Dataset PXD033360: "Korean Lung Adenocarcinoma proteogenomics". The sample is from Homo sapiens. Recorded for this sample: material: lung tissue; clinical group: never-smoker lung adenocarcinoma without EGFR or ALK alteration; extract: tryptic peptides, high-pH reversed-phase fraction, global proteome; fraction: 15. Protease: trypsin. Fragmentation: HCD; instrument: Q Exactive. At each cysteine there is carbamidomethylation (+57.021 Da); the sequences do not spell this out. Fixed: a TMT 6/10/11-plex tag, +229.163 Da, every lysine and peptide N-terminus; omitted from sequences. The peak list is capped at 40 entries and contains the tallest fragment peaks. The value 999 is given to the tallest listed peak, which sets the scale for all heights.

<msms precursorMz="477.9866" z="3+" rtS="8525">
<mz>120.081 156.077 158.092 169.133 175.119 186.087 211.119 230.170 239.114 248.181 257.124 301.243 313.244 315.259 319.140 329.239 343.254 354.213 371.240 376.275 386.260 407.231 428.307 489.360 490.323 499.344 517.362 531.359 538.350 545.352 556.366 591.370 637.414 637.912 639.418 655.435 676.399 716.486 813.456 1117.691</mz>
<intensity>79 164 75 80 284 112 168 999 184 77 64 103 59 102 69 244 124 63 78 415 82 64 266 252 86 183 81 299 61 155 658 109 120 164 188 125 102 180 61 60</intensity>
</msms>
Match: IFTLKPVR
Confidence: 99%
PTMs: only the fixed ones
Formula: C63[13C]8H120N14[15N]2O14
Error: +0.0 ppm
Intensity explained: 36%
Bond coverage: 5 of 7
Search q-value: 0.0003
Marked peaks:
imm F	120.081
y1-17	158.092
y1	175.119
intact tag	230.170
a1	315.259
b1	343.254
y3-17	354.213
y3	371.240
b2	490.323
b5^2+	531.359
y7^2+	545.352
b3	591.370
Probably mixed in: VVAGVANALAHKYH (4+, m/z 477.79): y1 156.077, y2 319.140, b2 428.307, b3 499.344, b4 556.366, b5 655.435, y3 676.399, y4 813.456